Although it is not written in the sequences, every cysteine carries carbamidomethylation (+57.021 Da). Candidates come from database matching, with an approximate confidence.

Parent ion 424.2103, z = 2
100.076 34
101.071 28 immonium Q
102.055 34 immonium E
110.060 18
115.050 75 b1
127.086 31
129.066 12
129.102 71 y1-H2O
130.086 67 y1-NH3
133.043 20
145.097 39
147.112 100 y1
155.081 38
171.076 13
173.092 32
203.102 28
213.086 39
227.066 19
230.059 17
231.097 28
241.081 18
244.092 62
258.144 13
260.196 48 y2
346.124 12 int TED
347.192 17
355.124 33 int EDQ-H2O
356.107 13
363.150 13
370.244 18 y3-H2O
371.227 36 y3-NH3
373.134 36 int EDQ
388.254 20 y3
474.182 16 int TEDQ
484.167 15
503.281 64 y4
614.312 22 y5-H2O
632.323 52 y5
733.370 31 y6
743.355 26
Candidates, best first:
1) (carb)-ATEDQLK	probable
Modifications: carbamylation on the N-terminus | Precursor mass error: -2.7 ppm | Matched intensity: 58% | Backbone bonds with an ion: 6 of 6 | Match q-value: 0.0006 | Protein match: Albumin (Alb, P02770) | Residues: 563-569 | Protein's organism: Rattus norvegicus | Neutral mass: 846.406 Da | Residues the ladder does not order: none

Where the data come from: The sample originates from Rattus norvegicus. For digestion, trypsin was used.